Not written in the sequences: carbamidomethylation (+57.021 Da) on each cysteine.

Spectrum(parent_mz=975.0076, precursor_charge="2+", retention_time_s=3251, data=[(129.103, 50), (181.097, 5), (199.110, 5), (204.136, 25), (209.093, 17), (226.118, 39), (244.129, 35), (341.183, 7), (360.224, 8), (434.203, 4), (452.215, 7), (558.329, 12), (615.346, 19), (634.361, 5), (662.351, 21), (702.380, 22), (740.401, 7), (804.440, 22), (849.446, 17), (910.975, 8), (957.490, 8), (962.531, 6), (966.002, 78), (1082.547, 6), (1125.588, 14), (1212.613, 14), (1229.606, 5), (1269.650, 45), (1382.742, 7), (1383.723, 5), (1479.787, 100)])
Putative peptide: EPDKPIGSYLFSGPTGVGK 0.99
Mods: none | Molecular formula: C89H137N21O28 | Calculated mass: 1947.9942 Da | Precursor error: +3.3 ppm | Cleavages seen: 13 of 18 | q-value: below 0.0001 | Protein's organism: Brucella abortus
Marked peaks: 204.136 [y2+ +GK], 360.224 [y4+ +GV], 558.329 [y6+ +PT], 615.346 [y7+ +G], 702.380 [y8+ +S], 849.446 [y9+ +F], 962.531 [y10+ +L], 1125.588 [y11+ +Y], 1212.613 [y12+ +S], 1269.650 [y13+ +G], 1382.742 [y14+ +I], 1479.787 [y15+ +P], 740.401 [y15++], 804.440 [y16++ +K], 129.103 [y1-H2O+], 209.093 [b2-H2O+], 452.215 [b4-H2O+], 662.351 [b6-H2O+], 1082.547 [b10-H2O+], 1229.606 [b11-H2O+], 199.110 [a2+], 966.002 [parent-H2O++], 244.129 [int DK], 341.183 [int PDK]

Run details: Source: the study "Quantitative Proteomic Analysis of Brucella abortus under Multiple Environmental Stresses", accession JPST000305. The sample material stems from Brucella abortus. Conditions of this sample: strain: 104-M; material: cells. The peptides come from proteins digested with trypsin. Mass spectrometer used: Q Exactive.